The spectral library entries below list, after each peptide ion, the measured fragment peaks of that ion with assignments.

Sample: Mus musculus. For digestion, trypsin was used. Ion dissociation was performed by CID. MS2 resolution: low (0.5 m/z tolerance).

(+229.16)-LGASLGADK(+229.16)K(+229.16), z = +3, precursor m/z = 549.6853
-----
175.08[4]
230.28[37]
272.15[7]
289.16[29]
315.21[21] [a1]
343.36[68] [b1]
367.42[51] [y2²⁺]
376.12[3] [y1]
378.72[3]
497.59[9]
528.85[3]
532.67[4]
539.71[3]
540.71[15]
541.43[16]
543.93[16] [precursor-H2O³⁺]
545.70[3] [y6²⁺]
588.93[5] [y7²⁺]
624.65[3] [y8²⁺]
652.73[9] [y9²⁺]
653.39[12]
681.25[9]
709.52[9]
736.78[5]
738.06[6]
745.19[28]
745.86[25]
746.82[47]
756.29[100]
757.25[22]
759.81[3]
810.33[34]
811.24[5]
869.18[3]
914.33[10] [b8]
915.35[6] [b8 isotope]
924.20[4]
940.47[3]
942.53[4]
944.25[4]
-----
Confidence: firm, 99%

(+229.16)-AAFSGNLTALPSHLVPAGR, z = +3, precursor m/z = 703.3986
-----
375.20[7] [y7²⁺]
400.16[27] [y4]
445.79[10] [b7²⁺]
467.32[33] [y9²⁺]
473.21[9]
478.61[13]
487.39[43]
496.16[13]
499.26[14] [y5]
514.35[5]
519.24[5] [b3]
522.80[65] [b9-H2O²⁺]
523.79[13]
530.24[6]
531.93[8] [b9²⁺]
588.15[5]
603.15[9]
612.25[11] [y6]
668.16[5]
676.43[5]
685.32[5]
691.44[5]
694.75[10]
697.30[23] [precursor-H2O³⁺]
722.85[6]
739.83[5] [b13-H2O²⁺]
749.05[15] [b13²⁺]
760.78[25]
777.30[14] [b6]
779.74[19]
805.27[24] [b14²⁺]
836.32[6] [y8]
854.96[46] [b15²⁺]
890.37[4] [b7]
933.41[100] [y9]
934.51[15] [y9 isotope]
1046.49[6] [y10]
1062.37[15] [b9]
1117.55[5] [y11]
1175.67[30] [b10]
-----
Confidence: firm, 99%

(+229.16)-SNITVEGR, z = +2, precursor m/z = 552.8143
-----
215.05[5] [y2-NH3]
230.10[5]
232.07[48] [y2]
317.19[4] [b1]
326.08[4]
431.10[9] [b2]
437.07[9]
478.59[7]
487.49[6]
510.52[5]
517.56[40]
520.57[4]
522.35[5]
526.31[25] [b3-H2O]
530.66[12]
531.60[7]
534.82[4]
535.63[4]
537.67[4]
542.99[7] [y5-H2O]
543.94[81]
544.93[6]
546.24[4]
546.99[4]
561.09[5] [y5]
645.16[10] [b4]
674.07[6] [y6]
726.12[5] [b5-H2O]
744.40[21] [b5]
788.21[5] [y7]
845.23[5] [a6]
873.24[100] [b6]
874.19[12] [b6 isotope]
875.14[9]
930.14[11] [b7]
946.05[5]
947.20[12]
948.18[15]
949.13[7]
950.15[11]
-----
Confidence: firm, 99%

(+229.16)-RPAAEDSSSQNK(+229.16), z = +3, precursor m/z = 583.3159
-----
230.15[5]
300.85[4]
376.21[10] [y1]
377.80[12] [b5²⁺]
386.44[10]
399.28[5]
435.19[100] [b6²⁺]
436.06[4]
478.62[8] [b7²⁺]
490.29[25] [y2]
513.28[4] [b8-H2O²⁺]
522.19[12] [b8²⁺]
537.36[3] [b3-NH3]
550.19[7]
551.26[31]
556.82[7] [b9-H2O²⁺]
565.69[18] [b9²⁺]
567.30[3]
571.32[18]
573.18[4]
574.33[6]
577.40[78] [precursor-H2O³⁺]
601.21[4] [y3-NH3]
615.77[5]
618.21[10] [y3]
620.73[7] [b10-H2O²⁺]
629.60[16] [b10²⁺]
681.69[3] [y11²⁺]
686.90[19] [b11²⁺]
695.74[4]
705.14[9] [y4]
759.79[3]
788.24[4]
792.18[5] [y5]
795.55[18]
796.90[23]
869.36[3] [b6]
879.25[32] [y6]
880.21[5] [y6 isotope]
994.34[4] [y7]
-----
Confidence: firm, 99%

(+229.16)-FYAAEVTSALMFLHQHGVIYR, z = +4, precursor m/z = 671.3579
-----
455.90[28]
497.17[9]
505.52[23] [y8²⁺ or y12³⁺]
506.45[33]
531.70[20]
532.55[19]
540.99[23]
558.27[16] [y14³⁺]
561.95[12] [y9²⁺]
576.53[47]
585.57[11]
591.72[18]
592.43[9]
611.05[8]
612.17[6]
624.89[23] [y16³⁺]
635.27[14] [y10²⁺]
636.18[28]
642.49[10]
644.84[11]
650.90[10]
654.09[9]
656.82[11]
658.01[7]
661.86[7]
662.66[39]
682.27[10] [b4]
683.43[13]
692.67[9]
701.27[59] [y11²⁺]
757.79[87] [y12²⁺]
793.33[62] [y13²⁺ or b5-H2O]
811.15[33]
812.19[26]
836.96[80]
887.41[100] [y15²⁺]
906.53[8]
910.20[12]
911.21[8]
936.75[10] [y16²⁺]
-----
Confidence: firm, 99%